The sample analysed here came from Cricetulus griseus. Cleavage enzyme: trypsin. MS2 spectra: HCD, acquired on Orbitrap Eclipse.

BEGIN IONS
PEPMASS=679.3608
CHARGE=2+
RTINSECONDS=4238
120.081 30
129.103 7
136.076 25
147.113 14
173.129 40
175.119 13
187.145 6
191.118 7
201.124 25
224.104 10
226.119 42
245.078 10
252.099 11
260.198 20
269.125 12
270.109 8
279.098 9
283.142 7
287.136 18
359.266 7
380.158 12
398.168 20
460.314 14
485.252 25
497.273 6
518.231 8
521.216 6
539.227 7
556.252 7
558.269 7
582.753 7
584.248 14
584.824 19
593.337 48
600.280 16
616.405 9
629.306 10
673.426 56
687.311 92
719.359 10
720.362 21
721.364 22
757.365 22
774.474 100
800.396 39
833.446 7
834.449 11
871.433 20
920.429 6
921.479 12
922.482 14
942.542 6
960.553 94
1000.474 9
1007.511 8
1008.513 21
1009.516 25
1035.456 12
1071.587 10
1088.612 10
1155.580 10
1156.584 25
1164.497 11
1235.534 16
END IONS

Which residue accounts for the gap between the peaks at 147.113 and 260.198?
Observed difference: 113.085. Matching residue: leucine or isoleucine (L/I). Residue mass: 113.084.

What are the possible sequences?
DGPQWTGGVTVLK [99%]

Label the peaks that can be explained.
  147.113 y1
  260.198 y2
  359.266 y3
  460.314 y4
  616.405 y6
  673.426 y7
  774.474 y8
  960.553 y9
  1088.612 y10
  593.337 y11++
  270.109 b3
  398.168 b4
  584.248 b5
  129.103 y1-H2O
  942.542 y9-H2O
  1071.587 y10-NH3
  584.824 y11-NH3++
  252.099 b3-H2O
  380.158 b4-H2O
  556.252 a5
  283.142 internal GPQ
Further peaks fit a co-eluting peptide: AFTHTAQYDEAISDYFR [z=3] - y1 175.119, y3 485.252, b5 558.269, y4 600.280, b6 629.306, y5 687.311, b7 757.365, y6 800.396, y7 871.433, b8 920.429, y8 1000.474, b9 1035.456, b10 1164.497, b11 1235.534